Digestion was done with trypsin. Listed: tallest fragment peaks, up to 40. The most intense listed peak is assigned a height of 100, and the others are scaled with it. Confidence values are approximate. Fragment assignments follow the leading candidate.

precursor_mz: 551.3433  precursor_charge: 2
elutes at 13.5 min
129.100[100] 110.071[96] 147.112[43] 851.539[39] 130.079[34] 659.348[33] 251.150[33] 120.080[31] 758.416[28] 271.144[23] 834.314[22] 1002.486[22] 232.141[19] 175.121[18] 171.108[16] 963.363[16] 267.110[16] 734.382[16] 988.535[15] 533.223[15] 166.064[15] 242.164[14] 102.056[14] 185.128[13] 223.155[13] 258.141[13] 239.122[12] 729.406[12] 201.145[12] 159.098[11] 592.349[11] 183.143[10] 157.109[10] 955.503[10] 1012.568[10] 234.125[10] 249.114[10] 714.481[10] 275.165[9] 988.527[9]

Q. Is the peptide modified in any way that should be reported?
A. No, there is none to report.

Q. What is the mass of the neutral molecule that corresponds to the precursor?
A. Neutral mass: 1100.672 Da; formula: (m/z − 1.00728) × 2.

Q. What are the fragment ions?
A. immonium H at 110.071, y1 at 147.112, y7 at 851.539, b2 at 251.150, immonium E at 102.056, a2 at 223.155, b6 at 729.406, y6 at 714.481

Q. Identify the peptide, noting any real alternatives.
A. LHHIVELLK
Chance of being right: 95%

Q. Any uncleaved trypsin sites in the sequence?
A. The peptide contains none.

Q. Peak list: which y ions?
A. y1, y6 and y7.

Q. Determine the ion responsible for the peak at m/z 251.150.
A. The peak at m/z 251.150 is b2: the first 2 residues (LH), charge 1+.